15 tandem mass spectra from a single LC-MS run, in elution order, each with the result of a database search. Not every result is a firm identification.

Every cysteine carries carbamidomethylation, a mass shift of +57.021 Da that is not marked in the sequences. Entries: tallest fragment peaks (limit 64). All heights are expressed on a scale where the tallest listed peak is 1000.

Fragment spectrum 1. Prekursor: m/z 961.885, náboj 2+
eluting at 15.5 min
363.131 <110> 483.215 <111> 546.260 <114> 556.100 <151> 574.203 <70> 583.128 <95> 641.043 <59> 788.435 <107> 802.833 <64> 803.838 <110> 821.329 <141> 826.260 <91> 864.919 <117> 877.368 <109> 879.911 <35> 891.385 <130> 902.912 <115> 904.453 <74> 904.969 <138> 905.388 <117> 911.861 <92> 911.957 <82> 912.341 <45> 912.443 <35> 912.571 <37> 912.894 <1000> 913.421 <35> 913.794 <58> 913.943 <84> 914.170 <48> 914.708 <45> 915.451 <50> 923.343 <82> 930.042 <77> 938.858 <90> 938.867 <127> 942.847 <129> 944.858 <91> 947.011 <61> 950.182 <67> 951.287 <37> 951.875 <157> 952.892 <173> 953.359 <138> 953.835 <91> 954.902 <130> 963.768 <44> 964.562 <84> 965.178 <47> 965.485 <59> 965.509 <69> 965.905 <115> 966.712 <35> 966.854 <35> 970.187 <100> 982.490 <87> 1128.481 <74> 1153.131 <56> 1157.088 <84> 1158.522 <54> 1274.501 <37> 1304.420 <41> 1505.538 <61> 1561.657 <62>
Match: TTCMSSQGS(ph)DDEQIKR (0.30); else TTCMSS(ph)QGSDDEQIKR (0.20); else TTCMS(ph)SQGSDDEQIKR (0.10)
Fragment matches, assuming the first: 788.435 = y6, 363.131 = b3 +TTC, 912.894 = precursor-H3PO4++, 952.892 = precursor-H2O++, 953.359 = precursor-NH3++

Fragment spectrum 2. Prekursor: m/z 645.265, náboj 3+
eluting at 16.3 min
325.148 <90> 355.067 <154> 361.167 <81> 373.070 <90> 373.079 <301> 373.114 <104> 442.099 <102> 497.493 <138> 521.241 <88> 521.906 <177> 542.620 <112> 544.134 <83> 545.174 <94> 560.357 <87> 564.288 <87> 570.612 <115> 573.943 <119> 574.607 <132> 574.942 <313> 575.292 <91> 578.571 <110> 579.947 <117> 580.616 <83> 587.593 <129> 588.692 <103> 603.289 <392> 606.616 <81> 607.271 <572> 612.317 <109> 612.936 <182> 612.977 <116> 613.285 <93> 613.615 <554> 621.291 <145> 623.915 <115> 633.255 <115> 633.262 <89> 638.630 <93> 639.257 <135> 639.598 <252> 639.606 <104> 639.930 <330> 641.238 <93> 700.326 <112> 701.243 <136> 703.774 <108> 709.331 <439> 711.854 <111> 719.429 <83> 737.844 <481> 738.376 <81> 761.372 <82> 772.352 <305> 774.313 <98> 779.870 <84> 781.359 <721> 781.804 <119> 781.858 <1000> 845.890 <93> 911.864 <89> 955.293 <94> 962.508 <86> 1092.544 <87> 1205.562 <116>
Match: Y(ph)ESGPDGGEEDGTGSLKR (0.90)
Mods: phosphorylation on Y1
Theoretical neutral mass: 1932.7738 Da
From protein: Isoform N of Kinesin light chain 1 (KLC1, Q07866-6)
Order taken from the database: P5-D6, G7-E9, E10-T13, G14-R18
Fragment matches: 560.357 = y5, 962.508 = y9, 1205.562 = y12 +GGE, 603.289 = y12++, 709.331 = y14++ +PD, 737.844 = y15++ +G, 781.359 = y16++ +S, 521.241 = y16+++, 845.890 = y17++ +E, 373.079 = b2 +Y(ph)E, 700.326 = y14-H2O++, 772.352 = y16-H2O++, 355.067 = b2-H2O, 442.099 = b3-H2O, 639.257 = precursor-H2O+++, 639.598 = precursor-NH3+++, 639.930 = precursor-NH3+++ isotope, 781.858 = y16++ isotope

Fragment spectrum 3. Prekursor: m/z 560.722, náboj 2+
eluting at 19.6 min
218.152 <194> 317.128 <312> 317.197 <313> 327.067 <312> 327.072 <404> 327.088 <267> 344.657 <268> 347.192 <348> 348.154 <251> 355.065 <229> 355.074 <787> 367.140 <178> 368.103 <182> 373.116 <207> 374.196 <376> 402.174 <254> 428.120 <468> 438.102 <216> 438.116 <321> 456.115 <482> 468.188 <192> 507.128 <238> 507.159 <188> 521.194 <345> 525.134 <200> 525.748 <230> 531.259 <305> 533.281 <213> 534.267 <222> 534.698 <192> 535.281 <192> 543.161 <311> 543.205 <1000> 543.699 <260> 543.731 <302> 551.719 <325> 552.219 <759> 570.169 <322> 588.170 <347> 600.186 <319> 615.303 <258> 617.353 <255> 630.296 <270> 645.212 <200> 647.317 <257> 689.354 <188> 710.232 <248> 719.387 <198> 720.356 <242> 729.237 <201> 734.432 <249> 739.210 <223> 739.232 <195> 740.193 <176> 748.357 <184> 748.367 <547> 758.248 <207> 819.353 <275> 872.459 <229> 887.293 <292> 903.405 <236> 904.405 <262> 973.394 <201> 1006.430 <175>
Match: EY(ph)TNWEAK (0.99)
Mods: phosphorylation on Y2
Theoretical neutral mass: 1119.4274 Da
From protein: Transcription termination factor 2 (TTF2, Q9UNY4)
Order taken from the database: E1-Y2, A7-K8
Fragment matches: 218.152 = y2 +AK, 347.192 = y3 +E, 533.281 = y4 +W, 647.317 = y5 +N, 748.367 = y6 +T, 588.170 = b4, 630.296 = y5-NH3, 973.394 = y7-H2O, 355.065 = b2-H2O, 456.115 = b3-H2O, 570.169 = b4-H2O, 551.719 = precursor-H2O++, 645.212 = int Y(ph)TNW

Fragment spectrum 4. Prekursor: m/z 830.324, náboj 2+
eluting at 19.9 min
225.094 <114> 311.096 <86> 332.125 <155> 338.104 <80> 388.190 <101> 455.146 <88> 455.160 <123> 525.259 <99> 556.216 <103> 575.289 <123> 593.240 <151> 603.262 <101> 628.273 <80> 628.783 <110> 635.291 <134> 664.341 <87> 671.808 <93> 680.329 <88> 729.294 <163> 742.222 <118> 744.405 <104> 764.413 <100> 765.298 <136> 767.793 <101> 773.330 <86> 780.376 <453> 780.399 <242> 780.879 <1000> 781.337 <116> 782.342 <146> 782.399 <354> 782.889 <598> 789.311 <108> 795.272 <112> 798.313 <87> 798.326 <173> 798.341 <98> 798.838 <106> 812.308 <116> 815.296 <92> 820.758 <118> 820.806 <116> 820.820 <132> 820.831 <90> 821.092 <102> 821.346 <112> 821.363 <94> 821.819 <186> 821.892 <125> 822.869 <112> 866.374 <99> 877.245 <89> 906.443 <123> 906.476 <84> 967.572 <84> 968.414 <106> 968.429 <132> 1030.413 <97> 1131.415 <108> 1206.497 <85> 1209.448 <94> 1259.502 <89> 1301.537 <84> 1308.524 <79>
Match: SDDHPDVVY(ph)ETM(ox)R (0.85)
Mods: phosphorylation on Y9 and oxidation on M12
Theoretical neutral mass: 1658.6284 Da
From protein: DCC-interacting protein 13-alpha (APPL1, Q9UKG1)
Order taken from the database: S1-D2, D3-H4, P5-V8, Y9-R13
Fragment matches: 795.272 = y5, 729.294 = y11++, 455.146 = b4, 781.337 = precursor-H3PO4++, 798.326 = precursor-CH4SO++, 821.819 = precursor-NH3++

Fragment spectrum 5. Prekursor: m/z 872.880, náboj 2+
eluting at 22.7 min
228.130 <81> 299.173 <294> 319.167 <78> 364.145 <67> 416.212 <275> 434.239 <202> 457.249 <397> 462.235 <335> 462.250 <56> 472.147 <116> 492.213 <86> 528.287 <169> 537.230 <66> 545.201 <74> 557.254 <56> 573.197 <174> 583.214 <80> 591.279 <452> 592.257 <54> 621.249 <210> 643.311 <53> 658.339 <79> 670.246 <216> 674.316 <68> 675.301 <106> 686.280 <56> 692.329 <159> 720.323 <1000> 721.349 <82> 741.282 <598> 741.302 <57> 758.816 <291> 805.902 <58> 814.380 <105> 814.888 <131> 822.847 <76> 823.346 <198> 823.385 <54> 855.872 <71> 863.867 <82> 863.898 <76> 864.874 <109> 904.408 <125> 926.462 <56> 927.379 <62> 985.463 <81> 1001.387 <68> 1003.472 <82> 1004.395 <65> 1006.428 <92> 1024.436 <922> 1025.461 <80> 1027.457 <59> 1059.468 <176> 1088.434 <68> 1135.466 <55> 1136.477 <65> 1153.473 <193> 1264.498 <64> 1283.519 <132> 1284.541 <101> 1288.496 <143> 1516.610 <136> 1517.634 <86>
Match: VEY(ph)TLGEESEAPGQR (0.99)
Mods: phosphorylation on Y3
Theoretical neutral mass: 1743.7353 Da
From protein: Eukaryotic translation initiation factor 4 gamma 1 (EIF4G1, Q04637)
Order taken from the database: G6-E8, P12-R15
Fragment matches: 457.249 = y4, 528.287 = y5 +A, 1059.468 = y10, 1516.610 = y13 +Y(ph)TL, 758.816 = y13++, 823.346 = y14++ +E, 472.147 = b3 +VEY(ph), 573.197 = b4 +T, 686.280 = b5 +L, 1001.387 = b8 +GEE, 1088.434 = b9 +S, 1288.496 = b11 +EA, 545.201 = a4, 863.867 = precursor-H2O++

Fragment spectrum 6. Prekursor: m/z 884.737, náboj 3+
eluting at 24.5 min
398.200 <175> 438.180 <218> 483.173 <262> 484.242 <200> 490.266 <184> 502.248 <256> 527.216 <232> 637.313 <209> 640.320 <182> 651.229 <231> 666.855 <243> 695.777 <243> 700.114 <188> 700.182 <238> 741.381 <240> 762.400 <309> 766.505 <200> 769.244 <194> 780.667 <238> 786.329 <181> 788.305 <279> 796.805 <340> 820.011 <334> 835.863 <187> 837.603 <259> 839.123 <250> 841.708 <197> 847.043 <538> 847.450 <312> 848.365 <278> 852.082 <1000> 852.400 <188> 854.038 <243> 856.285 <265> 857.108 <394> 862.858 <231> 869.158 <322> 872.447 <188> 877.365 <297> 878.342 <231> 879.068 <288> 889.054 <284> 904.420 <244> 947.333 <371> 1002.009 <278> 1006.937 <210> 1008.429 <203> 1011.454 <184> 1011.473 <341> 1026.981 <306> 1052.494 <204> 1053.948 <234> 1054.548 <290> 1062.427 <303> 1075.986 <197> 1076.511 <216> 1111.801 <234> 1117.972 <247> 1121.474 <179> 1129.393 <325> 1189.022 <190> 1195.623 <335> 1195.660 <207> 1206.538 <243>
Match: IPATEQTNQVIEKASDS(ph)EEPEEK (0.60); else IPATEQTNQVIEKAS(ph)DSEEPEEK (0.30)
From protein: Endoplasmic reticulum junction formation protein lunapark (LNPK, Q9C0E8)
Fragment matches, assuming the first: 502.248 = y4, 1129.393 = y9, 1006.937 = y17++, 847.043 = y22+++, 640.320 = b6, 741.381 = b7 +T, 1195.623 = b11, 762.400 = b14++ +EKA, 1011.454 = b18++, 1075.986 = b19++ +E, 1189.022 = b21++ +PE, 484.242 = y4-H2O, 1026.981 = b19-H3PO4++, 852.082 = precursor-H3PO4+++, 879.068 = precursor-NH3+++

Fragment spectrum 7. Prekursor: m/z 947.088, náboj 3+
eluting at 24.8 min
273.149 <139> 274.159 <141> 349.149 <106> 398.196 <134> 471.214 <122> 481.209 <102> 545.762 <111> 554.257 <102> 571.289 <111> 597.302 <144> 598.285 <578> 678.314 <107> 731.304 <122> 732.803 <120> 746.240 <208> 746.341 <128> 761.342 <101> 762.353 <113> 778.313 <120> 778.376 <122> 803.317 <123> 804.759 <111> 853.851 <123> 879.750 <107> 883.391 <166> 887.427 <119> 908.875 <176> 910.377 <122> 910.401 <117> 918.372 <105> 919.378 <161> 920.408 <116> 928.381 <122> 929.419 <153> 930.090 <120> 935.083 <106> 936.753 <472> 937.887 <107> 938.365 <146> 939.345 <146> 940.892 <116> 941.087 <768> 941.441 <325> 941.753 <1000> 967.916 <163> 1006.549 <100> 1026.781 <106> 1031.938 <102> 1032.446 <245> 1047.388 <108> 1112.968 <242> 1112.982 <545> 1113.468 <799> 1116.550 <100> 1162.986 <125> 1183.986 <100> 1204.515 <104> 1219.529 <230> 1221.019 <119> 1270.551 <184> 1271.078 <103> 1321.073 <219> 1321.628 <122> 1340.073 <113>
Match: QATTNVYQVQTGSEY(ph)TDTSNHSSLK (0.80)
Fragment matches: 731.304 = y12++, 803.317 = y14++ +GS, 853.851 = y15++ +T, 1112.968 = y19++, 1219.529 = y21++ +NV, 778.376 = b7, 908.875 = y16-H2O++, 597.302 = b6-H2O, 598.285 = b6-NH3, 761.342 = b7-NH3, 1116.550 = b10-NH3, 941.087 = precursor-H2O+++

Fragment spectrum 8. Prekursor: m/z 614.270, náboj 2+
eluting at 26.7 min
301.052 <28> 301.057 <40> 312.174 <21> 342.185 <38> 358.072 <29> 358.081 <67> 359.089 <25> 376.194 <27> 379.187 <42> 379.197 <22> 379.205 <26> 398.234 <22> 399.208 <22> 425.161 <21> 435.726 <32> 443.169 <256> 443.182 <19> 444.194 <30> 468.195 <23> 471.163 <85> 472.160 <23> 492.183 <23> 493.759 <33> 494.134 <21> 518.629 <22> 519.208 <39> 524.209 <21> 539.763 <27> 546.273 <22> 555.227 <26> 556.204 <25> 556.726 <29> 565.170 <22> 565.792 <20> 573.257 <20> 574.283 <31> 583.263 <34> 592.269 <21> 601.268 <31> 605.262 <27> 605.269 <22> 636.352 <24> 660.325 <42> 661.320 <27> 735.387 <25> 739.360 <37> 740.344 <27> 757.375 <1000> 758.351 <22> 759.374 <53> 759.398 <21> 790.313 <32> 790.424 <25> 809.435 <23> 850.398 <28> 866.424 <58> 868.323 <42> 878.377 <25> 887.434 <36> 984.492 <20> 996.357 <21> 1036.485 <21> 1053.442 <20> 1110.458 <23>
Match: Y(ph)GGIPNFSHR (0.99)
Mods: phosphorylation on Y1
Theoretical neutral mass: 1226.5234 Da
From protein: Trimethylguanosine synthase (TGS1, Q96RS0)
Order taken from the database: H9-R10
Fragment matches: 312.174 = y2 +HR, 399.208 = y3 +S, 546.273 = y4 +F, 660.325 = y5 +N, 757.375 = y6 +P, 379.187 = y6++, 435.726 = y7++ +I, 984.492 = y9 +GG, 301.057 = b2 +Y(ph)G, 358.081 = b3 +G, 471.163 = b4 +I, 739.360 = y6-H2O, 740.344 = y6-NH3, 443.169 = a4, 605.262 = precursor-H2O++, 583.263 = int PNFSH

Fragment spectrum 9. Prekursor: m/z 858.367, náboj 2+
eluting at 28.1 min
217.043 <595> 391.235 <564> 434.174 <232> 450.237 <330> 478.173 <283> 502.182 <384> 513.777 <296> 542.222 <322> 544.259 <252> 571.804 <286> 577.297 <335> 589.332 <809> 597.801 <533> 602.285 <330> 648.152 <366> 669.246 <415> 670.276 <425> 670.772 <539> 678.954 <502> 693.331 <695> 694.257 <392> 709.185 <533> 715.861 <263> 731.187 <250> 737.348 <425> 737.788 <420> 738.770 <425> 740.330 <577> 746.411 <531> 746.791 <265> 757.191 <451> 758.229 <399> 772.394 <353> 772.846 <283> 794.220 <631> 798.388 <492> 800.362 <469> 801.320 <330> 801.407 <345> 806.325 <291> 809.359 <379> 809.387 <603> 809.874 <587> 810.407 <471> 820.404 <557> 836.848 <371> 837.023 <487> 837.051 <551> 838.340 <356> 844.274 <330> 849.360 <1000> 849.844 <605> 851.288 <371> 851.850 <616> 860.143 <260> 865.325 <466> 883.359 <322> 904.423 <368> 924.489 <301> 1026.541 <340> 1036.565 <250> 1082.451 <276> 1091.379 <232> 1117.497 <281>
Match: YS(ph)MDNTPHTPTPFK (0.60); else YSMDNT(ph)PHTPTPFK (0.25)
From protein: Myb-related protein B (MYBL2, P10244)
Fragment matches, assuming the first: 391.235 = y3 +PFK, 589.332 = y5 +PT, 924.489 = y8 +PHT, 693.331 = y12++, 810.407 = y7-NH3, 694.257 = b6-H3PO4, 809.359 = precursor-H3PO4++, 849.360 = precursor-H2O++, 849.844 = precursor-NH3++

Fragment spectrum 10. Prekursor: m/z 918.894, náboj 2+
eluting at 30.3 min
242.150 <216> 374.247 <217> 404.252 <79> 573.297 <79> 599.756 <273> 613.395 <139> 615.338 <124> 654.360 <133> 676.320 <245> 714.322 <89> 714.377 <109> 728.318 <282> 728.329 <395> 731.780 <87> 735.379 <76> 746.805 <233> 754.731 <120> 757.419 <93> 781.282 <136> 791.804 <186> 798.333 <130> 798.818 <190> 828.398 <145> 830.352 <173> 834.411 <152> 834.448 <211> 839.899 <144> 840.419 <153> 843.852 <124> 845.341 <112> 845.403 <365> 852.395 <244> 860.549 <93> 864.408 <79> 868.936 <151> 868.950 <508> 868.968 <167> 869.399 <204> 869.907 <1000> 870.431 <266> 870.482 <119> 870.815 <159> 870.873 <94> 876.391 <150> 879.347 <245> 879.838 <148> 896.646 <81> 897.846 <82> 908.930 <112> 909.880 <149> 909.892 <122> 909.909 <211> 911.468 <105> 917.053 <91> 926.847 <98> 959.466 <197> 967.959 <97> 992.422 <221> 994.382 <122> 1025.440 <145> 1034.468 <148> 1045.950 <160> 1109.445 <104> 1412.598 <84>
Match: LQLEETMPS(ph)PY(ph)GRR (0.90)
Mods: phosphorylation on S9 and phosphorylation on Y11
Theoretical neutral mass: 1835.7679 Da
From protein: DNA topoisomerase 2-beta (TOP2B, Q02880)
Order taken from the database: L1-Q2, L3-T6, P8-S9, P10-R14
Fragment matches: 728.329 = y5, 798.333 = y12++, 242.150 = b2 +LQ, 714.377 = b6, 845.403 = b7 +M, 1109.445 = b9 +PS(ph), 1025.440 = y8-H3PO4, 869.907 = precursor-H3PO4++, 909.892 = precursor-H2O++

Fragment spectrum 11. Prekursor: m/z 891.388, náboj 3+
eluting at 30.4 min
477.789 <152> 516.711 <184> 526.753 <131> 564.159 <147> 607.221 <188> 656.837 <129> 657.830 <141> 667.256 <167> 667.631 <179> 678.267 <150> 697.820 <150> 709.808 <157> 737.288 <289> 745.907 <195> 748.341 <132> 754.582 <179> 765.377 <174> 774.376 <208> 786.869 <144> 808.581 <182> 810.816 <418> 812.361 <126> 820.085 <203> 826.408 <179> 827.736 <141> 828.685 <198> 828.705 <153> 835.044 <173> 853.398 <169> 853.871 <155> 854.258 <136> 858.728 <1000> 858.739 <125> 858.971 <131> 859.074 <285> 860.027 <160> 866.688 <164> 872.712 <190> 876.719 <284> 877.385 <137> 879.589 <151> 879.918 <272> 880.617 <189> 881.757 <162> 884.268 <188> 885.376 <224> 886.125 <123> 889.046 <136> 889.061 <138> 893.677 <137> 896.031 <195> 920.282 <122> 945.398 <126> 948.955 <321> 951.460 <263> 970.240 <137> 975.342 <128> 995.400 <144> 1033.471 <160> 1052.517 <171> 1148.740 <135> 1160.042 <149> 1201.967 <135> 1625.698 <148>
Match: TSS(ph)PRS(ph)PPSSSEIFTPAHEENVR (0.45); else TS(ph)SPRS(ph)PPSSSEIFTPAHEENVR (0.15); else T(ph)SSPRS(ph)PPSSSEIFTPAHEENVR (0.10); else TS(ph)S(ph)PRSPPSSSEIFTPAHEENVR (0.05)
Fragment matches, assuming the first: 951.460 = y8, 1052.517 = y9 +T, 526.753 = y9++, 656.837 = y11++ +IF, 948.955 = y17++, 828.685 = y21+++, 737.288 = b13++, 810.816 = b14++ +F, 945.398 = b17++ +TPA, 765.377 = y6-H2O, 678.267 = b6-H3PO4, 607.221 = b11-H2O++, 812.361 = b15-H3PO4++, 858.728 = precursor-H3PO4+++, 885.376 = precursor-H2O+++

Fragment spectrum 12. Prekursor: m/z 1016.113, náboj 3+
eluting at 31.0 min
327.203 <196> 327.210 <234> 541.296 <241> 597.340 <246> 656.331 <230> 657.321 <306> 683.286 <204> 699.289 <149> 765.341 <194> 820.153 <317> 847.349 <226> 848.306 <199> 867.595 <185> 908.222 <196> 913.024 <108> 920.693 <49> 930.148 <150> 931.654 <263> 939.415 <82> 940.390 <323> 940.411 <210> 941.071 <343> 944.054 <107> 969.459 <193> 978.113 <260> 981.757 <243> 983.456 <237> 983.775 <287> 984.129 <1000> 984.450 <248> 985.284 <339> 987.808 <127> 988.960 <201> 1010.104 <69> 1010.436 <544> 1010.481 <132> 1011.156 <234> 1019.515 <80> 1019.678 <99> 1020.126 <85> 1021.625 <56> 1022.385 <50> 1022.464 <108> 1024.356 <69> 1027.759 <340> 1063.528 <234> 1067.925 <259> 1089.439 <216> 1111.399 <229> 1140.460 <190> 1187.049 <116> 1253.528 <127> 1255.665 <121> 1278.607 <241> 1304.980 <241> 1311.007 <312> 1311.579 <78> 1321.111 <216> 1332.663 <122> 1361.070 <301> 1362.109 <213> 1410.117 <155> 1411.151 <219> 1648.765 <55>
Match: NIVVDDITEQKPEPQDDGKS(ph)TES(ph)DVK (0.30); else NIVVDDITEQKPEPQDDGKST(ph)ES(ph)DVK (0.15); else NIVVDDITEQKPEPQDDGKS(ph)T(ph)ESDVK (0.15)
Fragment matches, assuming the first: 1253.528 = y21++, 1410.117 = y24++ +VVD, 940.411 = y24+++, 327.203 = b3 +NIV, 541.296 = b5 +VD, 656.331 = b6 +D, 1255.665 = b11, 847.349 = y15-H3PO4++, 1311.579 = y23-H3PO4++, 988.960 = b18-NH3++, 1187.049 = b21-NH3++, 983.456 = precursor-H3PO4+++, 1010.104 = precursor-H2O+++, 1010.436 = precursor-NH3+++

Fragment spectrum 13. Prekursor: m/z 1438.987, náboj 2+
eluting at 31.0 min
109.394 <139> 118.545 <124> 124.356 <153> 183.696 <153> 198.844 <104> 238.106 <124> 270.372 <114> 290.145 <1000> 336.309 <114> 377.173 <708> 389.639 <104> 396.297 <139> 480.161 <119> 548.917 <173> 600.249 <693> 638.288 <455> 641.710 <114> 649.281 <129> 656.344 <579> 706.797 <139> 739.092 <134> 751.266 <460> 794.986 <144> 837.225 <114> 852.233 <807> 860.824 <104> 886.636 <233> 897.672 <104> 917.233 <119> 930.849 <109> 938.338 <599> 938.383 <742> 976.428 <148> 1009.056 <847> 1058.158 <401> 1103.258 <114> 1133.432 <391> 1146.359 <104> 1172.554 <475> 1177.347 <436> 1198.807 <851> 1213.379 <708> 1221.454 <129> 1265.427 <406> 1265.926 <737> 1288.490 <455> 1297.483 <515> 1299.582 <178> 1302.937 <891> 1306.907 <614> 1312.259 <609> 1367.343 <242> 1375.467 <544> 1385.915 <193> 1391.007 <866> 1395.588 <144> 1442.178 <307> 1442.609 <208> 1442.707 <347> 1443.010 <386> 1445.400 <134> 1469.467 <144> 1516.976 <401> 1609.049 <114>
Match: GAYGGGYGGY(ph)DDYNGYNDGY(ph)GFGSDR (0.15); else GAYGGGY(ph)GGYDDYNGYNDGY(ph)GFGSDR (0.10); else GAYGGGYGGYDDY(ph)NGYNDGY(ph)GFGSDR (0.10); else GAY(ph)GGGYGGYDDYNGYNDGY(ph)GFGSDR (0.10)
Fragment matches, assuming the first: 290.145 = y2 +DR, 377.173 = y3 +S, 638.288 = y6 +GFG, 938.338 = y8 +GY(ph), 751.266 = y13++, 1213.379 = b12

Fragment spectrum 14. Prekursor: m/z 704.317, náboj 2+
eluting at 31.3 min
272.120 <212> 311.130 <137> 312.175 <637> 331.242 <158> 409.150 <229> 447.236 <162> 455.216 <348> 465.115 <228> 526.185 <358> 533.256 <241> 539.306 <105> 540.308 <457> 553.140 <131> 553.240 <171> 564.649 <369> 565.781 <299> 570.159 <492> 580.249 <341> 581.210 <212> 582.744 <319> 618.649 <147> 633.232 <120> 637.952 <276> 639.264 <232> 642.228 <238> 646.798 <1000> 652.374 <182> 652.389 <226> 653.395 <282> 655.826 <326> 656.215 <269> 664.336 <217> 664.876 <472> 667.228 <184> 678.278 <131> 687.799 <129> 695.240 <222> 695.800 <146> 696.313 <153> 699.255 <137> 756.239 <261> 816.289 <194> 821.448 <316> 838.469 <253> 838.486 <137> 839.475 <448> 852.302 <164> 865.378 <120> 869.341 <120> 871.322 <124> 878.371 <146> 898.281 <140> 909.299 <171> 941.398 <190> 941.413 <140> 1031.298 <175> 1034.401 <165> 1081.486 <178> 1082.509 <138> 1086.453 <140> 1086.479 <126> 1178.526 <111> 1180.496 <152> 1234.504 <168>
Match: DPNY(ph)WIQVHR (0.99)
Mods: phosphorylation on Y4
Theoretical neutral mass: 1406.6132 Da
From protein: Partitioning defective 3 homolog (PARD3, Q8TEW0)
Order taken from the database: P2-N3, Q7-V8, H9-R10
Fragment matches: 312.175 = y2 +HR, 539.306 = y4 +QV, 652.389 = y5 +I, 838.469 = y6 +W, 1081.486 = y7 +Y(ph), 646.798 = y9++ +PN, 570.159 = b4, 756.239 = b5 +W, 821.448 = y6-NH3, 1178.526 = y8-NH3, 553.140 = b4-NH3, 852.302 = b6-NH3, 695.800 = precursor-NH3++

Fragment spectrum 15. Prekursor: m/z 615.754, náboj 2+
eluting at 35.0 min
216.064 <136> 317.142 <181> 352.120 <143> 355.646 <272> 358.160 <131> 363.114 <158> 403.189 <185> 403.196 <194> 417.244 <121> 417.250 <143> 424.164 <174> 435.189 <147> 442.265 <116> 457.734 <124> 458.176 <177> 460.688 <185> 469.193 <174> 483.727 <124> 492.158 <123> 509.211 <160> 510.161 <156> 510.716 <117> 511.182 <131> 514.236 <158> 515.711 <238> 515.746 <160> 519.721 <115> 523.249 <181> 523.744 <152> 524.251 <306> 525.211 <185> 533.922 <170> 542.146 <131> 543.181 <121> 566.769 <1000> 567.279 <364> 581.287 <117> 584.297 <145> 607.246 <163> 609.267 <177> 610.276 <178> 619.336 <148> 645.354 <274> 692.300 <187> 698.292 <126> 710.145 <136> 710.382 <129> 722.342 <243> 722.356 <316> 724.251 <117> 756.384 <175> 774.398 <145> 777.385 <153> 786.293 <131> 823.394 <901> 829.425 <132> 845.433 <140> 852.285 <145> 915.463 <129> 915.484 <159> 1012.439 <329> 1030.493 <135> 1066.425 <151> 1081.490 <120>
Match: SMS(ph)AEDLLER (0.80); else S(ph)MSAEDLLER (0.10)
From protein: Protein Shroom3 (SHROOM3, Q8TF72)
Fragment matches, assuming the first: 417.244 = y3 +LER, 645.354 = y5 +DL, 774.398 = y6 +E, 845.433 = y7 +A, 1012.439 = y8 +S(ph), 756.384 = y6-H2O, 457.734 = y8-H3PO4++, 523.249 = y9-H3PO4++, 566.769 = precursor-H3PO4++, 607.246 = precursor-NH3++, 358.160 = int EDL

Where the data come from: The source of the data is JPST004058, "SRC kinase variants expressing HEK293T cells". Species: Homo sapiens. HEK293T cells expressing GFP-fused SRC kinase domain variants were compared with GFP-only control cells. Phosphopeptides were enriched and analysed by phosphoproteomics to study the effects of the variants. The digestion used trypsin.